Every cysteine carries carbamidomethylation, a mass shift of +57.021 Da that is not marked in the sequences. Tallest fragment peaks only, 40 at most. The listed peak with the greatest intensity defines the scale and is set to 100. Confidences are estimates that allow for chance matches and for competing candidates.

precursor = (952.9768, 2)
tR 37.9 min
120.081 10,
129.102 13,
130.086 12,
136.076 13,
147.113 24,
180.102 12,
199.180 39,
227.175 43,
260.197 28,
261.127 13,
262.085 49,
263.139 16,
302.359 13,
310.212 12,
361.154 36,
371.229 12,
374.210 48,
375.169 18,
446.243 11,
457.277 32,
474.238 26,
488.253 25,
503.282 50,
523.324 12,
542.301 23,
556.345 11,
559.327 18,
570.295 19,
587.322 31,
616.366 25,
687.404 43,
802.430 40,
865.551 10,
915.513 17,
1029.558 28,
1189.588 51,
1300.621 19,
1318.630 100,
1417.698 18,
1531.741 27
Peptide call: ILM(+15.99)NVECNLDALNEIK (very high, 99%)
Mods: oxidation on M3
Elemental formula: C80H137N21O28S2
Calculated monoisotopic mass: 1903.9383 Da
Error: +0.4 ppm
Backbone bonds with an ion: 13 of 15
Protein match: Small ribosomal subunit protein bS6 (rpsF, Q5ZV48)
Organism: Legionella pneumophila
Observed mass: 1903.939 Da
Assignments: 129.10: y1-H2O, 130.09: y1-NH3, 147.11: y1, 199.18: a2, 227.18: b2, 260.20: y2, 261.13: internal LM(+15.99), 262.09: internal M(+15.99)N, 310.21: b3-CH4SO, 361.15: internal M(+15.99)NV, 371.23: y3-H2O, 374.21: b3, 375.17: internal LM(+15.99)N, 474.24: internal LM(+15.99)NV, 488.25: b4, 503.28: y4, 523.32: b5-CH4SO, 559.33: a5, 570.30: b5-NH3, 587.32: b5, 616.37: y5, 687.40: y6, 802.43: y7, 915.51: y8, 1029.56: y9, 1189.59: y10, 1300.62: y11-H2O, 1318.63: y11, 1417.70: y12, 1531.74: y13

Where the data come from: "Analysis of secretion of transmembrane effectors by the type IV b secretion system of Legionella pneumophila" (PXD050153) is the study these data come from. Sample organism: Legionella pneumophila. Proteins were proteolysed with trypsin. Instrument used: Q Exactive. Fragmentation used: HCD.